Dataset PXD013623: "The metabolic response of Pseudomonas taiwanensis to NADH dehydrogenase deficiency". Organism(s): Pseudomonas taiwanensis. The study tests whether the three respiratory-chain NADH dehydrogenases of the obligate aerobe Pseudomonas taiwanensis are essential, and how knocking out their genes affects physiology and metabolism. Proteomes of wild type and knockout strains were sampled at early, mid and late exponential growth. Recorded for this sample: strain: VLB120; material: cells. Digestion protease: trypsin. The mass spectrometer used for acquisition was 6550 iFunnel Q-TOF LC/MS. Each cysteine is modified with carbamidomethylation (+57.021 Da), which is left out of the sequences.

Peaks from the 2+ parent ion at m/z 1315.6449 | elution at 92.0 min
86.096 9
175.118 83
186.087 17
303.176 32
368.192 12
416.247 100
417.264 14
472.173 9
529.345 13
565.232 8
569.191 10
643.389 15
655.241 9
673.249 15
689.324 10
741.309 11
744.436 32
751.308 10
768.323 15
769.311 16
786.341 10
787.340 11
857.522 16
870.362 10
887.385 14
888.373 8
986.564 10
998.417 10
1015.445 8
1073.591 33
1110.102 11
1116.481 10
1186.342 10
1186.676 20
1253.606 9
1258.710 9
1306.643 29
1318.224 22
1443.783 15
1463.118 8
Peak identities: 175.118 y1 | 303.176 y2 | 529.345 y4 | 643.389 y5 | 744.436 y6 | 857.522 y7 | 986.564 y8 | 1073.591 y9 | 1186.676 y10 | 1443.783 y13 | 186.087 b2 | 472.173 b5 | 673.249 b7 | 786.341 b8 | 887.385 b9 | 1015.445 b10 | 1116.481 b11 | 569.191 b6-17 | 655.241 b7-18 | 768.323 b8-18 | 769.311 b8-17 | 870.362 b9-17 | 998.417 b10-17 | 1306.643 prec-18^2 | 86.096 immonium L/I
Possible sequences:
- NANDGNSITQTAEGALSEITNILQR	99%
Elemental formula: C107H180N34O43
Theoretical neutral mass: 2629.2944 Da
Bonds covered: 17 of 24
From protein: Flagellin (HU747_17445, A0ABR6VA29)
Position in protein: 67-91
Neutral mass: 2629.275 Da
Order not shown by the fragments: N1-A2, N3-G5, N6-S7, E13-A15